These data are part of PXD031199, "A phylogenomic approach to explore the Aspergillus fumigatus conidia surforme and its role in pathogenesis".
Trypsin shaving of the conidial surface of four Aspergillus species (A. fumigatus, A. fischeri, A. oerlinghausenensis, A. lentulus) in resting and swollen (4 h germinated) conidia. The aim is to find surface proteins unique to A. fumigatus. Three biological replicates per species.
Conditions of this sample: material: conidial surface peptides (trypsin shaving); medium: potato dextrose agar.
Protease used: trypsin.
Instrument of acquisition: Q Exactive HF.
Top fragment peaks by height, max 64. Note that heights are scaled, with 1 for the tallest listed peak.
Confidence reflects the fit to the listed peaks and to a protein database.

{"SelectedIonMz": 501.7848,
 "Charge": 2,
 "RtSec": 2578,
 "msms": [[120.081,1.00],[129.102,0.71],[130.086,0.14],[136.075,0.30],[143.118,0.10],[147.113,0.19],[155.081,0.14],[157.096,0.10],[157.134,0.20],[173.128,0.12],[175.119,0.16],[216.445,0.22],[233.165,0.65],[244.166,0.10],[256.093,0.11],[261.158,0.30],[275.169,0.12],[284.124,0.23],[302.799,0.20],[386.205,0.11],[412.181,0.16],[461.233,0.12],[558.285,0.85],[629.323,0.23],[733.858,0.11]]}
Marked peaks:
120.081: imm(F)
129.102: y1-H2O
130.086: y1-NH3
147.113: y1
155.081: internal PG
233.165: a2
261.158: b2
275.169: y2
284.124: internal PGE
386.205: y3-H2O
412.181: internal PGEQ
461.233: y4
558.285: y5
629.323: y6
Possible peptides:
* IFLAPGEQK, probability 0.99
Mods: none; Molecular formula: C47H75N11O13; Mass error: +0.5 ppm; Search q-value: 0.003; Neutral mass: 1001.555 Da; Residues the ladder does not order: I1-F2, G6-E7